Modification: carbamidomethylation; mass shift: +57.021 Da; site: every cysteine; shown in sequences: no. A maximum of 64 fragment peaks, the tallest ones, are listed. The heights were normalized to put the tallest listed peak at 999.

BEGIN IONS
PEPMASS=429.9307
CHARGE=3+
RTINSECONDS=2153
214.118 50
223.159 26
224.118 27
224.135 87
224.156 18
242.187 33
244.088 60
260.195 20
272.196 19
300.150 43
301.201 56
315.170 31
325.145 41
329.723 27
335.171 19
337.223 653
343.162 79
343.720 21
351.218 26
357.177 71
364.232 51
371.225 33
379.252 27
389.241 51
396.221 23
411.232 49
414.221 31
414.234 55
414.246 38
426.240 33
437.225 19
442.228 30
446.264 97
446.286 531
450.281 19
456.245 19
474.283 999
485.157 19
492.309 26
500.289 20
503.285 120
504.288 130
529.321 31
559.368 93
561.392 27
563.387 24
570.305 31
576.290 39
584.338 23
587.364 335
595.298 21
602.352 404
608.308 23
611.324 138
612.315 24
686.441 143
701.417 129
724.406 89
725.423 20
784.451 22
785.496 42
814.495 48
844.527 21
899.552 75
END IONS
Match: unassigned

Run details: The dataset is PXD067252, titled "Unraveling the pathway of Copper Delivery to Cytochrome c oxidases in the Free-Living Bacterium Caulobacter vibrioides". The sample was obtained from Caulobacter vibrioides NA1000. Sample conditions: strain: NA1000; material: whole cells. The sample was digested using trypsin. What were the spectra measured on? timsTOF Pro.